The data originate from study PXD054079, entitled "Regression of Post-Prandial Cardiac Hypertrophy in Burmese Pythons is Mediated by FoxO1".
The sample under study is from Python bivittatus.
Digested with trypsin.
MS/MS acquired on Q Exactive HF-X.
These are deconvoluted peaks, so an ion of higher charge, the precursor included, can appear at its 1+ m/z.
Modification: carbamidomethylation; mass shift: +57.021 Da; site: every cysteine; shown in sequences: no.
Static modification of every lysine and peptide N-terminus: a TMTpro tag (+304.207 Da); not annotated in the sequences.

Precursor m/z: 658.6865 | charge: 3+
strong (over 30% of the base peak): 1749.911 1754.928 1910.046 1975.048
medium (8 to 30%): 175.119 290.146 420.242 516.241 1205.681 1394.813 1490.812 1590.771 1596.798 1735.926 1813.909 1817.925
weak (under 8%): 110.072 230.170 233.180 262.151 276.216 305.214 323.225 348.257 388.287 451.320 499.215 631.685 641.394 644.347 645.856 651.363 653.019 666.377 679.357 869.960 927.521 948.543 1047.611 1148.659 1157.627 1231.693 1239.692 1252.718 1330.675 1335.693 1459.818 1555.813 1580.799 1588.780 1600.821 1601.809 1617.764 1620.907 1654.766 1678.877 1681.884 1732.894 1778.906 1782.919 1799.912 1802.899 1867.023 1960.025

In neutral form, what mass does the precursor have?
1973.038 Da; that is (m/z − 1.00728) times 3.

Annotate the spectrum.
[(175.119, "y1 +R"), (290.146, "y2 +D"), (516.241, "y4 +PE"), (948.543, "y5 +K"), (1047.611, "y6 +V"), (1148.659, "y7 +T"), (420.242, "b1 +D"), (679.357, "b4 +TGT"), (499.215, "y4-17"), (1231.693, "y8-64"), (1490.812, "y11-64"), (1394.813, "b8-64"), (1620.907, "b10-64"), (1735.926, "b11-64"), (1782.919, "b11-17"), (651.363, "a4"), (305.214, "cleaved tag")]

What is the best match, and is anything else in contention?
#1 DTGTM(ox)TVKPEDR, probability 99%